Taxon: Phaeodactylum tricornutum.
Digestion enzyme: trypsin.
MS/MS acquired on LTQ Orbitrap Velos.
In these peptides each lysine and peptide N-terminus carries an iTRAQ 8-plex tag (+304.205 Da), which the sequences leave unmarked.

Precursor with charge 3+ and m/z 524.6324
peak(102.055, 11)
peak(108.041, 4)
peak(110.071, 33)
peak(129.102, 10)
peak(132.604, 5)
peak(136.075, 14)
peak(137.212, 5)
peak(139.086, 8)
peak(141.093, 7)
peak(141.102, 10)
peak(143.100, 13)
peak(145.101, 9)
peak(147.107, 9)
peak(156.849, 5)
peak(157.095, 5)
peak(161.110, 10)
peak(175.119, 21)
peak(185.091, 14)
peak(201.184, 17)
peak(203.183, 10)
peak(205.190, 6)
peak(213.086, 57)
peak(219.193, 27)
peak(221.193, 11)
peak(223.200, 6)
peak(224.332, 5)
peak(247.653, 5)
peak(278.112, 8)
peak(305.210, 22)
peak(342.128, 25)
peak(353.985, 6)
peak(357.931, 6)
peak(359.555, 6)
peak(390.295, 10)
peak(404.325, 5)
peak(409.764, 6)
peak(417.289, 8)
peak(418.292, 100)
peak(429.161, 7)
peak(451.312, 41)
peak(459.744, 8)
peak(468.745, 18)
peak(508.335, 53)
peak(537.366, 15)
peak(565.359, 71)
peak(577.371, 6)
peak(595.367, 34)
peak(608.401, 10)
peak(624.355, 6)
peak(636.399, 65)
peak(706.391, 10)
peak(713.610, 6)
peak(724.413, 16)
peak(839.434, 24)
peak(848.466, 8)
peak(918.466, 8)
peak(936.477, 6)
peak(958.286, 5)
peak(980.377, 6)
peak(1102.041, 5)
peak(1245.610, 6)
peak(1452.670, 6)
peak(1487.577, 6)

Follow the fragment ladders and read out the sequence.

The 3+ precursor ion, m/z 524.6324, has neutral mass 1570.875 Da.

y series | from C-terminus | start H2O + H+ (19.018):
y1 451.312: +432.294 = K(+304.21)
y2 508.335: +57.023 = G
y3 595.367: +87.032 = S
y4 724.413: +129.046 = E
y5 839.434: +115.021 = D
y6 936.477: +97.043 = P
From the last y ion up to MH+: 635.41 = an unread stretch

b ladder, read from the N-terminal end, beginning with a proton (1.007):
b1 418.292: +417.285 = L/I with the terminal +304.21
b2 565.359: +147.067 = F
b3 636.399: +71.040 = A
b5 848.466: +212.067 = a gap (could be D + P, in either order)

IFAPDESGK, calculated mass 1570.882 Da, is the peptide that was matched. Caveat: nothing in these steps tells L from I.

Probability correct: 99%
Peak annotations: 102.055 = immonium E; 185.091 = int PD-28; 213.086 = int PD; 305.210 = cleaved tag; 342.128 = int PDE; 390.295 = a1; 418.292 = b1; 451.312 = y1; 459.744 = y6-18^2+; 468.745 = y6^2+; 508.335 = y2; 537.366 = a2; 565.359 = b2; 595.367 = y3; 608.401 = a3; 636.399 = b3; 706.391 = y4-18; 724.413 = y4; 839.434 = y5; 848.466 = b5; 918.466 = y6-18; 936.477 = y6